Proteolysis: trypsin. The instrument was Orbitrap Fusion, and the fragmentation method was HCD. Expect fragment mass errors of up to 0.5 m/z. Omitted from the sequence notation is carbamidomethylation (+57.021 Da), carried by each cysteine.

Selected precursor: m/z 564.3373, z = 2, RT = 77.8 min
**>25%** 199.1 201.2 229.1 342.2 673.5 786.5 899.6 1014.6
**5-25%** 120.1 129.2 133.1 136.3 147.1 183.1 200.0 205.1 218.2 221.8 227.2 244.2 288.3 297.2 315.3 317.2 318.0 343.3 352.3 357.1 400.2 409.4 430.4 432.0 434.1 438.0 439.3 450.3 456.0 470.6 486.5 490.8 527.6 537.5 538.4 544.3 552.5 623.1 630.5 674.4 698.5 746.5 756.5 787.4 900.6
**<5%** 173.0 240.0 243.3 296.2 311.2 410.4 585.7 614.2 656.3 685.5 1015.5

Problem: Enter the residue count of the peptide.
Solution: The peptide is 10 residues long.

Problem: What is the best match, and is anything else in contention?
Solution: {"IDLLENLVAK": "99%"}

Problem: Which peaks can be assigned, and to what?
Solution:
147.1 y1
218.2 y2
317.2 y3
430.4 y4
544.3 y5
673.5 y6
786.5 y7
899.6 y8
450.3 y8^2
1014.6 y9
229.1 b2
342.2 b3
698.5 b6
129.2 y1-18
201.2 a2
674.4 y6+i
787.4 y7+i
900.6 y8+i
1015.5 y9+i

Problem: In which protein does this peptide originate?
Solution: Phosphoglycerate kinase (pgk, A9W5A7), residues 204 to 213.

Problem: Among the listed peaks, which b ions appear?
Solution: b2, b3 and b6.

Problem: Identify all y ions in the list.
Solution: y1, y2, y3, y4, y5, y6, y7, y8 and y9.